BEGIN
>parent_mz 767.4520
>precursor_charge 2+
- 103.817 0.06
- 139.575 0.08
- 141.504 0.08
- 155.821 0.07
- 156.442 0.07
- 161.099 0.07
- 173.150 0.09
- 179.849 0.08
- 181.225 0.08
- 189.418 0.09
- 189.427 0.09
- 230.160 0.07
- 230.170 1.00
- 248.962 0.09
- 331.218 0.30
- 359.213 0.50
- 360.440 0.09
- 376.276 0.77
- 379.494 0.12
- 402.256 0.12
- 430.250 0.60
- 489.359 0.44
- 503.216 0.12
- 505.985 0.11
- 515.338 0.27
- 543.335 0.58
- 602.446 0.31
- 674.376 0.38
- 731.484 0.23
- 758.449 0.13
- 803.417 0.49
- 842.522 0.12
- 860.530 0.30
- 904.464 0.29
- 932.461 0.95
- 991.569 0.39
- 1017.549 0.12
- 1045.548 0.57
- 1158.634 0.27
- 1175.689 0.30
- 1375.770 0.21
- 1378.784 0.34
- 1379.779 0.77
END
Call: [TMT6plex]-EALMEEILK[TMT6plex]
Match confidence: 0.99
Mods: a TMT 6/10/11-plex tag on the N-terminus and a TMT 6/10/11-plex tag on K9
Theoretical neutral mass: 1532.8890 Da
Precursor error: +0.3 ppm
Bonds covered: 8 of 8
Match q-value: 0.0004
Precursor neutral mass: 1532.889 Da
Order not shown by the fragments: none
Interpreted peaks:
* 230.170 = intact tag
* 932.461 = b6+
* 376.276 = y1+
* 430.250 = b2+
* 543.335 = b3+
* 1045.548 = b7+
* 359.213 = b1+
* 803.417 = b5+
* 489.359 = y2+
* 991.569 = y6+
* 674.376 = b4+
* 602.446 = y3+
* 1175.689 = y8+
* 331.218 = a1+
* 860.530 = y5+
* 904.464 = a6+
* 515.338 = a3+
* 1158.634 = b8+
* 731.484 = y4+
* 758.449 = p-H2O++
* 402.256 = a2+
* 842.522 = y5-H2O+
* 1017.549 = a7+
* 503.216 = internal LMEE

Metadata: Sample origin: Canis lupus familiaris. Sample conditions: strain: MDCK-II. Peptides were produced with trypsin as the protease. Spectra were acquired on Orbitrap Fusion Lumos.